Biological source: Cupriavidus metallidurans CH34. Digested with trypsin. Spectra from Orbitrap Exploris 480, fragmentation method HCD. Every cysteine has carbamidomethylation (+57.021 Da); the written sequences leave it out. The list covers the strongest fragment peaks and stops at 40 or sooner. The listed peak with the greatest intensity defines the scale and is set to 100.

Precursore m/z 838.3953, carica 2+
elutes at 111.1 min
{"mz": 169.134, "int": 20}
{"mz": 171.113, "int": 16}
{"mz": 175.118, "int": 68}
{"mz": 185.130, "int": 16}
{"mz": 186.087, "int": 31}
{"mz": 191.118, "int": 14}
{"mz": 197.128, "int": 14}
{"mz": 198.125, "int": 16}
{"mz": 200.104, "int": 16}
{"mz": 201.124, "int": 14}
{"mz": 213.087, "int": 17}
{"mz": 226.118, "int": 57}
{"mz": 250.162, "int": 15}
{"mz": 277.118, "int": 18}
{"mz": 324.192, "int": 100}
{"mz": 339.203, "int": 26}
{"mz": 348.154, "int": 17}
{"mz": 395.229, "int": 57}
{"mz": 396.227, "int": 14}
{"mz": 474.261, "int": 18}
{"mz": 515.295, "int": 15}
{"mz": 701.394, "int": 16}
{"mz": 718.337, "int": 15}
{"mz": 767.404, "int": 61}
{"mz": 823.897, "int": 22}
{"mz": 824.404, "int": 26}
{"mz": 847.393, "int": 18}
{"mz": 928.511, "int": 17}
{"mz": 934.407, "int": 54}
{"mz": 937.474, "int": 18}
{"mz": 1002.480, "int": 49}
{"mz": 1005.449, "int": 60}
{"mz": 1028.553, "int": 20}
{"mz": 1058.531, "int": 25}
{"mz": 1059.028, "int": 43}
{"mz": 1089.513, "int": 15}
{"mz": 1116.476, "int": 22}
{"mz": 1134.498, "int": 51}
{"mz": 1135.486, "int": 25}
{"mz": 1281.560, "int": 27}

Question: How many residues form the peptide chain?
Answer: 15 amino acid residues.

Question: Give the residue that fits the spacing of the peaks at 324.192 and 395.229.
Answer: A difference of 71.037 is observed; it matches alanine (A), residue mass 71.037.

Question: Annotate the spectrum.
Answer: {"175.118": "y1", "185.130": "int. LA", "277.118": "int. FE", "324.192": "b3", "348.154": "int. AFE", "395.229": "b4", "474.261": "y4", "718.337": "y6", "934.407": "y8", "1005.449": "y9", "1116.476": "y10-H2O", "1134.498": "y10", "1281.560": "y11"}

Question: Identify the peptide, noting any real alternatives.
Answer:
1) (-17.03)-QVLAFEASEDEAIDR (high, 99%)

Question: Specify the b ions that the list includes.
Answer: b3 and b4.

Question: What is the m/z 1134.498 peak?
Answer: The signal at m/z 1134.498 is annotated y10: the last 10 residues (EASEDEAIDR), charge 1+.

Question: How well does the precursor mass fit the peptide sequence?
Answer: Calculated m/z 838.3941 implies an error of +1.4 ppm.